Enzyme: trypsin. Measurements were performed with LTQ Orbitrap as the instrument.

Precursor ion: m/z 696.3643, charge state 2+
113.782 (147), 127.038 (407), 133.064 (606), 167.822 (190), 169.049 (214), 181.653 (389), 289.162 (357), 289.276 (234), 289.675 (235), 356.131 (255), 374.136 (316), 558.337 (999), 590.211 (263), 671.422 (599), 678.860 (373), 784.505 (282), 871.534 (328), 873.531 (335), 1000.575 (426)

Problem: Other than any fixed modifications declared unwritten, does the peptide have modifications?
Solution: The answer is yes: acetylation on the N-terminus and oxidation on M3.

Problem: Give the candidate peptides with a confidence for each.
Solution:
* [+42.0106]-TTM[+15.9949]ESLIGLVNR: 0.99

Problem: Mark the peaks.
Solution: y2 289.162, y5 558.337, y6 671.422, y7 784.505, y8 871.534, y9 1000.575, b3-H2O 374.136, b5-H2O 590.211

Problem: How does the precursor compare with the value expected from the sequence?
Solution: Theoretical m/z 696.3636; mass error +1.0 ppm.

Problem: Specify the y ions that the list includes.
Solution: y2, y5, y6, y7, y8 and y9.

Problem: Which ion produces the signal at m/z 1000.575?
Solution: You are looking at y9 at m/z 1000.575, which corresponds to the last 9 residues (ESLIGLVNR), charge 1+.

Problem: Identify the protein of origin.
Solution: Phragmoplastin DRP1E (DRP1E, Q9FNX5), residues 2 to 13; it is shared, with other genes numbering 2.